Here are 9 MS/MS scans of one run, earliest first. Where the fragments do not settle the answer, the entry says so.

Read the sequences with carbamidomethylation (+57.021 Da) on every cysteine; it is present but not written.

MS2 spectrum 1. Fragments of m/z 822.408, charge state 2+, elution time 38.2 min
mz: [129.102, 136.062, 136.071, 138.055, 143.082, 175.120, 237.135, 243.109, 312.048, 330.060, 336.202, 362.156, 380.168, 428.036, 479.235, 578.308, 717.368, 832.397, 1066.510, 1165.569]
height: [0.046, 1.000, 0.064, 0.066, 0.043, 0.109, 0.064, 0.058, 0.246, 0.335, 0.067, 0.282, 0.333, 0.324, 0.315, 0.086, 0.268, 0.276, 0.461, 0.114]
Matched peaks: 175.120 = y1; 237.135 = int. HV; 243.109 = b2; 336.202 = int. HVV; 362.156 = b3-H2O; 380.168 = b3; 479.235 = b4; 578.308 = b5; 717.368 = y6; 832.397 = y7; 1066.510 = y9; 1165.569 = y10
Putative IDs:
1. NQHVVPHN[Deamidated]GEWAVR (almost certain, 99%)

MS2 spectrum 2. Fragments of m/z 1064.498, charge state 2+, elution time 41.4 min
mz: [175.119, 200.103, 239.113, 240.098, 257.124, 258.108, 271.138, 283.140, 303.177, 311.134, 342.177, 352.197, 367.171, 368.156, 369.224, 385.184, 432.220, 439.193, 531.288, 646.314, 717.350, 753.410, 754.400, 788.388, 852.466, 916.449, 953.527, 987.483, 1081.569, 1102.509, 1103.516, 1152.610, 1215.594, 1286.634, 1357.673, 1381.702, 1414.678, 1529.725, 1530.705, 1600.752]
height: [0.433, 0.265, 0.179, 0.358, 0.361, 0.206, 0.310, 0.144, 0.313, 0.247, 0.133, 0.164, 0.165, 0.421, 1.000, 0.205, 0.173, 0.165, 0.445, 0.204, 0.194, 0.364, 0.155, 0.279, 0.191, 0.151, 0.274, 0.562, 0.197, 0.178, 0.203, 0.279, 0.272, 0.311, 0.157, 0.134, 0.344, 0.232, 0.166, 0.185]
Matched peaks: 175.119 = y1; 200.103 = int. AQ; 240.098 = int. EQ-H2O; 257.124 = int. QAG; 258.108 = int. EQ; 271.138 = b3; 303.177 = y2; 342.177 = b4; 432.220 = y3; 531.288 = y4; 646.314 = y5; 717.350 = y6; 788.388 = y7; 916.449 = y8; 987.483 = y9; 1102.509 = y10; 1103.516 = y10 iso1; 1215.594 = y11; 1286.634 = y12; 1357.673 = y13; 1414.678 = y14; 1529.725 = y15; 1600.752 = y16
Putative IDs:
1. AAQAGEAN[Deamidated]GAALDAQAADVEQR (almost certain, 99%)

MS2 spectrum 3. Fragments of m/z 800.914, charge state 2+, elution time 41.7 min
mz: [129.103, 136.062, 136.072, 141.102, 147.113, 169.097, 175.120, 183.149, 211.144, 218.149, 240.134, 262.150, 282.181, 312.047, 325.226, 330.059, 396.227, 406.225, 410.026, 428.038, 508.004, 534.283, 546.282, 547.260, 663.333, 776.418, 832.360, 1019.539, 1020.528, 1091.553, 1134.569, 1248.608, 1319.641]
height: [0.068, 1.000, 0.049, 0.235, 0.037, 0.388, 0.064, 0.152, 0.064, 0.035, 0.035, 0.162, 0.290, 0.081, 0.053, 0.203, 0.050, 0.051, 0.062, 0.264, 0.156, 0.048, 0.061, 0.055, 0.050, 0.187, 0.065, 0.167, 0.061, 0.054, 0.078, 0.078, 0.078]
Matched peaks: 129.103 = y1-H2O; 141.102 = a2; 147.113 = y1; 169.097 = b2; 218.149 = y2; 282.181 = b3; 396.227 = int. PLAN; 406.225 = y4; 534.283 = y5; 663.333 = y6; 776.418 = y7; 1019.539 = y10; 1134.569 = y11; 1248.608 = y12; 1319.641 = y13
Putative IDs:
1. APLANN[Deamidated]GSVLEQSTAK (highly likely, 95%)

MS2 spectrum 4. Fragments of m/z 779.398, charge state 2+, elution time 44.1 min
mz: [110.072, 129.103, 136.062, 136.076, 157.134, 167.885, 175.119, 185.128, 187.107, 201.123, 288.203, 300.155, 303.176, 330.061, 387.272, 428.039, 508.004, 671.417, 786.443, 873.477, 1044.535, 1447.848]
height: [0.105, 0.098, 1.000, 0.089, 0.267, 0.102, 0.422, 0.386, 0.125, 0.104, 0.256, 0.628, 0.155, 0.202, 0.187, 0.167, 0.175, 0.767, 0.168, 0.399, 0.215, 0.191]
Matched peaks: 157.134 = a2; 175.119 = y1; 185.128 = b2; 288.203 = y2; 300.155 = b3; 387.272 = y3; 671.417 = y6; 786.443 = y7; 873.477 = y8; 1044.535 = y10
Putative IDs:
1. ALDVDGNSN[Deamidated]GQVVIR (almost certain, 99%)

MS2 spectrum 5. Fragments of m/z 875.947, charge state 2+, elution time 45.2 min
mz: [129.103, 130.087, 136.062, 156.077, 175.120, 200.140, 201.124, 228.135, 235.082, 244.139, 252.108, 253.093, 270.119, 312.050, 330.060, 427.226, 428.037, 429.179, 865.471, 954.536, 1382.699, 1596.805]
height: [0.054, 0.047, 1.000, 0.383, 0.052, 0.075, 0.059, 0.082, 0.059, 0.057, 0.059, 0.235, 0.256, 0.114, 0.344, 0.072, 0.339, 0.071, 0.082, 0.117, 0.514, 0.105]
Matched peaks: 156.077 = y1; 244.139 = b2; 252.108 = y2-H2O; 253.093 = y2-NH3; 270.119 = y2; 427.226 = int. LNAQ; 954.536 = b8; 1382.699 = b12
Putative IDs:
1. SRQELNLLNAQDVNH (highly likely, 90%)

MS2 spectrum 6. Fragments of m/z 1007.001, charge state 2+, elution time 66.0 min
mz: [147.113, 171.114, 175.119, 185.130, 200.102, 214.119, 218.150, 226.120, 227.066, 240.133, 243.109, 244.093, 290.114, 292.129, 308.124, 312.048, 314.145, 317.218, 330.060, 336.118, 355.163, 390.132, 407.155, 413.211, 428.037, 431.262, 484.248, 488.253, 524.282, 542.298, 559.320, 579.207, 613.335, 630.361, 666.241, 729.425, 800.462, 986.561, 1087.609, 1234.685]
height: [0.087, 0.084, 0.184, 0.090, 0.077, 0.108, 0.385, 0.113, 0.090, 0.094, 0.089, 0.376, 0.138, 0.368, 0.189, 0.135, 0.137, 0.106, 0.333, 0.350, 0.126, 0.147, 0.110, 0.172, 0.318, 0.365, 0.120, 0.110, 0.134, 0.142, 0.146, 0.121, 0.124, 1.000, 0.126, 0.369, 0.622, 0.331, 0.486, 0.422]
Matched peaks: 147.113 = y1; 171.114 = int. VA; 200.102 = int. AQ; 214.119 = int. NV; 218.150 = y2; 243.109 = int. QN; 244.093 = int. QD; 292.129 = int. YQ; 308.124 = a3; 314.145 = int. AQN; 317.218 = y3; 336.118 = b3; 407.155 = int. YQD; 431.262 = y4; 542.298 = y5-NH3; 559.320 = y5; 579.207 = b5; 613.335 = y6-NH3; 630.361 = y6; 666.241 = b6; 729.425 = y7; 800.462 = y8; 986.561 = y10; 1087.609 = y11; 1234.685 = y12
Putative IDs:
1. N[Deamidated]GYQDSLFTSVAVAQNVAK (almost certain, 98%)

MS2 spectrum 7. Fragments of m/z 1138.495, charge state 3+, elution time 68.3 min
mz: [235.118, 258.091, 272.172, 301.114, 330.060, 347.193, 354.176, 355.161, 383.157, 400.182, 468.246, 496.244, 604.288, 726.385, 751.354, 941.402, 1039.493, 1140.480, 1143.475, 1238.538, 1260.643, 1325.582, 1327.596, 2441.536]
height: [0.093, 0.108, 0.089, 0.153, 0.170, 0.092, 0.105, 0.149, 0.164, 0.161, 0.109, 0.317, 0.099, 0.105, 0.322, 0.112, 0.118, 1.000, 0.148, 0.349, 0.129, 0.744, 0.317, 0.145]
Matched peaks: 235.118 = int. PH; 258.091 = int. PC; 272.172 = y2; 301.114 = b3; 383.157 = b4-NH3; 400.182 = b4; 496.244 = b5-NH3; 604.288 = y5; 751.354 = y6; 1039.493 = b9-H2O; 1238.538 = y10; 1325.582 = y11
Putative IDs:
1. QDGVIYFPHTTS[Phospho]CGTATAVSVPCMFSNMPR via the M+2 peak (less likely, 15%)
2. QDGVIY[Phospho]FPHTTSCGTATAVSVPCMFSNMPR via the M+2 peak (less likely, 15%)
3. QDGVIYFPHTTSCGTAT[Phospho]AVSVPCMFSNMPR via the M+2 peak (less likely, 10%)
4. QDGVIYFPHTTSCGT[Phospho]ATAVSVPCMFSNMPR via the M+2 peak (less likely, 5%)
The doubt is over which residue is modified.

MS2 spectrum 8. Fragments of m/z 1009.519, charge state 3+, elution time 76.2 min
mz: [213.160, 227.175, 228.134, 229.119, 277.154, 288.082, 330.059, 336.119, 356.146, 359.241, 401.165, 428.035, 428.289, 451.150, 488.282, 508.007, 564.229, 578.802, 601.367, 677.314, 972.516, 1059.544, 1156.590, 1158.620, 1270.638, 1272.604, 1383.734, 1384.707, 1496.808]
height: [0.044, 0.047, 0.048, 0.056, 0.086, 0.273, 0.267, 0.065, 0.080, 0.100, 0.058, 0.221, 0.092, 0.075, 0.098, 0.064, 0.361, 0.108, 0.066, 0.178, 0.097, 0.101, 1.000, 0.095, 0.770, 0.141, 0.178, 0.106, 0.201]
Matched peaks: 213.160 = int. VL; 227.175 = int. LI; 228.134 = int. QV; 229.119 = int. LD; 277.154 = int. YL; 288.082 = b3; 336.119 = int. GDY; 359.241 = y3; 451.150 = b4; 488.282 = y4; 564.229 = b5; 578.802 = y10²⁺; 601.367 = y5; 677.314 = b6; 972.516 = y8; 1059.544 = y9; 1156.590 = y10; 1270.638 = y11; 1383.734 = y12; 1496.808 = y13
Putative IDs:
1. N[Deamidated]GDYLILDAVNNQVLINPSNEQIEALR (highly likely, 95%)

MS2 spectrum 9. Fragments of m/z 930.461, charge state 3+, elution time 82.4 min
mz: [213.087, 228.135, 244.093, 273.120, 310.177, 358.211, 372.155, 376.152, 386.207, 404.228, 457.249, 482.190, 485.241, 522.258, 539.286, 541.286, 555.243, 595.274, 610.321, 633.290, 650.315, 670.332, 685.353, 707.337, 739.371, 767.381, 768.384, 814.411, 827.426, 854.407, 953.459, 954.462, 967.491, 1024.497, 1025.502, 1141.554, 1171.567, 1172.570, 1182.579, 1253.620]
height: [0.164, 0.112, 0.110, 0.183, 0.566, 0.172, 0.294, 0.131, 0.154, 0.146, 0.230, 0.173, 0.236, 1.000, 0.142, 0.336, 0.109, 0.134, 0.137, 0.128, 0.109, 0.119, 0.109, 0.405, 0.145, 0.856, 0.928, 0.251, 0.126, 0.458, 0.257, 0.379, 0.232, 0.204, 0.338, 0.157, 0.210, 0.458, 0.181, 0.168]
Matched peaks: 228.135 = int. VAG; 244.093 = int. GAD; 273.120 = b3; 310.177 = y2; 358.211 = a4; 376.152 = int. PDY; 386.207 = b4; 522.258 = y4; 555.243 = b6-NH3; 633.290 = y5-NH3; 650.315 = y5; 685.353 = b7; 707.337 = y6; 739.371 = b8-NH3; 827.426 = b9; 854.407 = y7; 967.491 = y8; 1141.554 = b13; 1182.579 = y11; 1253.620 = y12
Putative IDs:
1. ASNIGEIAAAGADM[Oxidation]FVAGSAIFGQPDYK via the M+2 peak (highly likely, 90%)

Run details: Sampled organism(s): Klebsiella pneumoniae. Phosphoproteomics of bacteria using a phosphopeptide enrichment protocol designed to identify over 1000 phosphopeptides from a single bacterial sample, used to define serine/threonine phosphorylation motifs. Bacterial proteins digested, phosphopeptides enriched, analysed by LC-MS/MS on a TripleTOF 5600. Sample details: extract: phosphopeptide enrichment. Proteolytic enzyme: trypsin. The instrument was TripleTOF 5600.